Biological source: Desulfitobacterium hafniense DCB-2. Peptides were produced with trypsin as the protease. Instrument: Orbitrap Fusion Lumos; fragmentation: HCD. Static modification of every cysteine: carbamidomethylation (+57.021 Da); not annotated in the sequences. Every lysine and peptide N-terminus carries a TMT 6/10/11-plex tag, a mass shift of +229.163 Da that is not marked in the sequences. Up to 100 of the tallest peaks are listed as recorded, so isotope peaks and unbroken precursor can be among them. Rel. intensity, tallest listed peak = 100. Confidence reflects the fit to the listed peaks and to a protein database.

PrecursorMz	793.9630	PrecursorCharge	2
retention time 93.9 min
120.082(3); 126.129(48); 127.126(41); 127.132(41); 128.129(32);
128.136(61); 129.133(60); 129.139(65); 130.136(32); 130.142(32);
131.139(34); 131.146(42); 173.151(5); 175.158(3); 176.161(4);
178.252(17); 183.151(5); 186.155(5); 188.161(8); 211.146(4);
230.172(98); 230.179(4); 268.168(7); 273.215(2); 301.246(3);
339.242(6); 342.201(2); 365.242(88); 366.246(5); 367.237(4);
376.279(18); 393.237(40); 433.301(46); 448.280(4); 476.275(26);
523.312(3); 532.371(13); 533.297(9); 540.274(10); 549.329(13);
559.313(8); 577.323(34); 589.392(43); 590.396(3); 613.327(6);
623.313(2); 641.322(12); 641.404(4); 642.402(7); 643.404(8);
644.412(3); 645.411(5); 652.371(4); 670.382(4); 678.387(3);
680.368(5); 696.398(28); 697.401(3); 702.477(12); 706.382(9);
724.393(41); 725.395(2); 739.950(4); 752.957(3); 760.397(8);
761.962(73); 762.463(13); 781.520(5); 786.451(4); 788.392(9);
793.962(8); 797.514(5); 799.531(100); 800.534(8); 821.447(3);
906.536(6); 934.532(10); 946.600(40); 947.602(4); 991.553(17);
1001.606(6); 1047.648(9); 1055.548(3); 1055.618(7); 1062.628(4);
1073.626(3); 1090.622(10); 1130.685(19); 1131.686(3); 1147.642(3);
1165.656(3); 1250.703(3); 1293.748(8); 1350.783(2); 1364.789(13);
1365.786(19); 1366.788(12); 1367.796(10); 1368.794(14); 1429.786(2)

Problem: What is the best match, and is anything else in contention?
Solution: YM[Oxidation]TFPLGVGK [0.99]

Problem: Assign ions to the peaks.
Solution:
376.279	y1
433.301	y2
532.371	y3
589.392	y4
702.477	y5
799.531	y6
946.600	y7
1047.648	y8
393.237	b1
540.274	b2
641.322	b3
788.392	b4
1055.548	b7
1130.685	y9-CH4SO
476.275	b2-CH4SO
577.323	b3-CH4SO
623.313	b3-H2O
724.393	b4-CH4SO
821.447	b5-CH4SO
934.532	b6-CH4SO
991.553	b7-CH4SO
1090.622	b8-CH4SO
1147.642	b9-CH4SO
365.242	a1
613.327	a3
760.397	a4
761.962	p-CH4SO 2+
793.962	p 2+
183.151	internal-PL-CO
211.146	internal-PL
268.168	internal-PLG
367.237	internal-PLGV
120.082	imm(F)
230.172	cleaved tag
126.129	tag reporter
127.126	tag reporter
127.132	tag reporter
128.129	tag reporter
128.136	tag reporter
129.133	tag reporter
129.139	tag reporter
130.136	tag reporter
130.142	tag reporter
131.139	tag reporter
131.146	tag reporter
366.246	a1 isotope
590.396	y4 isotope
725.395	b4-CH4SO isotope
762.463	p-CH4SO 2+ isotope
800.534	y6 isotope
947.602	y7 isotope
1131.686	y9-CH4SO isotope

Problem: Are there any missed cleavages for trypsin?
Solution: Zero.

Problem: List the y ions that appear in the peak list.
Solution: y1, y2, y3, y4, y5, y6, y7 and y8.